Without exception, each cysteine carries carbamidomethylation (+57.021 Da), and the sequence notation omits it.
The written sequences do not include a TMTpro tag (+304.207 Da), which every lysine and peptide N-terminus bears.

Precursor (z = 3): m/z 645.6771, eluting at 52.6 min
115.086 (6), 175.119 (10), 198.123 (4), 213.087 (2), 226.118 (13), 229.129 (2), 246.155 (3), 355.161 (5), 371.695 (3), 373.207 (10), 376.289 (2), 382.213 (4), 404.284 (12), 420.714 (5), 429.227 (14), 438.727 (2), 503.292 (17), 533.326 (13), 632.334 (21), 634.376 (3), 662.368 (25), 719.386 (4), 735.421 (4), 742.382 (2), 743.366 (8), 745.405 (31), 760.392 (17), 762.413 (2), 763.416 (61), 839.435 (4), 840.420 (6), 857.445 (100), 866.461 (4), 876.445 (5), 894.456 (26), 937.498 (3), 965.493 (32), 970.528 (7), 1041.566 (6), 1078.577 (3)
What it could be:
  VEETMALPQEGSLAR 99%
Modified residues: only the fixed ones
Explained intensity: 94%
Backbone bonds with an ion: 12 of 14
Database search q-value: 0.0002
Protein match: Dynamin-binding protein (DNMBP, Q6XZF7)
Position in protein: 305-319
Organism: Homo sapiens
Residues the ladder does not order: G11-L13
Fragment matches: [(175.119, "y1"), (198.123, "internal-PQ-CO"), (226.118, "internal-PQ"), (229.129, "y2-NH3"), (246.155, "y2"), (355.161, "internal-PQE"), (371.695, "y7-H2O^2"), (376.289, "a1"), (404.284, "b1"), (420.714, "y8-NH3^2"), (429.227, "y8^2"), (503.292, "y5"), (533.326, "b2"), (632.334, "y6"), (634.376, "a3"), (662.368, "b3"), (735.421, "a4"), (742.382, "y7-H2O"), (743.366, "y7-NH3"), (745.405, "b4-H2O"), (760.392, "y7"), (763.416, "b4"), (839.435, "y8-H2O"), (840.420, "y8-NH3"), (857.445, "y8"), (866.461, "a5"), (876.445, "b5-H2O"), (894.456, "b5"), (937.498, "a6"), (965.493, "b6"), (970.528, "y9"), (1041.566, "y10"), (1078.577, "b7")]

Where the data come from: The material is from Homo sapiens. Conditions of this sample: material: cells. Proteins were subjected to digestion with trypsin. Fragmentation was carried out by HCD.